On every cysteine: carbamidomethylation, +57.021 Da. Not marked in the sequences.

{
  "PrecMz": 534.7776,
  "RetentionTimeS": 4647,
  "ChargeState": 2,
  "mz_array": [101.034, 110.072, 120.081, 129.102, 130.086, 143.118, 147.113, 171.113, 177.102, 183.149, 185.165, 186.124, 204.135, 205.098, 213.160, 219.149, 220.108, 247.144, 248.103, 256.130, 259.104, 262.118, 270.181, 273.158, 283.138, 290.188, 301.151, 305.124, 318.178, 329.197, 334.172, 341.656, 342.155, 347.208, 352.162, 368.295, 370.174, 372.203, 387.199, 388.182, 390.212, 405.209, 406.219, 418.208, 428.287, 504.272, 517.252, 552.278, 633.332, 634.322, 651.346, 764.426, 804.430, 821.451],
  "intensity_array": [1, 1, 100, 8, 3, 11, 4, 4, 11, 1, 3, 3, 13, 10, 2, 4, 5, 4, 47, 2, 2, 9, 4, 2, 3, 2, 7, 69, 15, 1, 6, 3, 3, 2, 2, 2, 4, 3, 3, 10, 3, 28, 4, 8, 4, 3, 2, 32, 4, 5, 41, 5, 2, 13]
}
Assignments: 147.113 -> y1, 204.135 -> y2, 318.178 -> y3, 405.209 -> y4, 552.278 -> y5, 651.346 -> y6, 764.426 -> y7, 821.451 -> y8, 101.034 -> b1, 248.103 -> b2, 305.124 -> b3, 418.208 -> b4, 129.102 -> y1-H2O, 130.086 -> y1-NH3, 186.124 -> y2-H2O, 301.151 -> y3-NH3, 387.199 -> y4-H2O, 388.182 -> y4-NH3, 633.332 -> y6-H2O, 634.322 -> y6-NH3, 804.430 -> y8-NH3, 220.108 -> a2, 390.212 -> a4, 143.118 -> internal GI-CO, 171.113 -> internal GI, 177.102 -> internal FG-CO, 185.165 -> internal IV-CO, 205.098 -> internal FG, 213.160 -> internal IV, 219.149 -> internal VF-CO, 247.144 -> internal VF, 259.104 -> internal SNG, 270.181 -> internal GIV, 120.081 -> F immonium
Best hit: (carb)-GFGIVFSNGK (near certain, 99%)
Modified residues: carbamylation on the N-terminus; Chemical formula: C49H73N13O14; Monoisotopic mass: 1067.5400 Da; Matched intensity: 89%; Backbone bonds with an ion: 9 of 9; Neutral mass: 1067.541 Da

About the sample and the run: Taxonomy: Homo sapiens. Sample details: material: liver tissue; method: LC-MS/MS, Q Exactive HF. enzyme=trypsin. The fragmentation method was HCD.